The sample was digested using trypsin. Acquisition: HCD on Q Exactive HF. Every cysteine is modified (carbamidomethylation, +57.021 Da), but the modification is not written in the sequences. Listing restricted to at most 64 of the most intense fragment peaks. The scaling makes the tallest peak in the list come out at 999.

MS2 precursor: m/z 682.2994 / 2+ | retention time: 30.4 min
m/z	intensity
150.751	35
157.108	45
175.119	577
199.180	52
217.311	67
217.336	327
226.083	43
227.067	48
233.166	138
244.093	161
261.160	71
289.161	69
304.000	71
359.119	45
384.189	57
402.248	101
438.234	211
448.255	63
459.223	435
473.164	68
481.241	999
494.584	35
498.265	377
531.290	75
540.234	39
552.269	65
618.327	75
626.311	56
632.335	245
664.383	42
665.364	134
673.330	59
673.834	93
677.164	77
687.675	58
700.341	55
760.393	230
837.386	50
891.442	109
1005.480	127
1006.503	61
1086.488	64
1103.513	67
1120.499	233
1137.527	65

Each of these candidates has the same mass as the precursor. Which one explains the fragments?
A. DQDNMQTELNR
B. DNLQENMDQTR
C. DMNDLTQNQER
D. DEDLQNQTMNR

A. Matching the b and y ions to the spectrum gives 12 for A, 1 for B, 1 for C and 2 for D.

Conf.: 0.99
Ion assignments: 175.12 y1 +R; 289.16 y2 +N; 402.25 y3 +L; 531.29 y4 +E; 632.34 y5 +T; 760.39 y6 +Q; 891.44 y7 +M; 1005.48 y8 +N; 1120.50 y9 +D; 244.09 b2 +DQ; 359.12 b3 +D; 473.16 b4 +N; 157.11 y1-H2O; 226.08 b2-H2O; 227.07 b2-NH3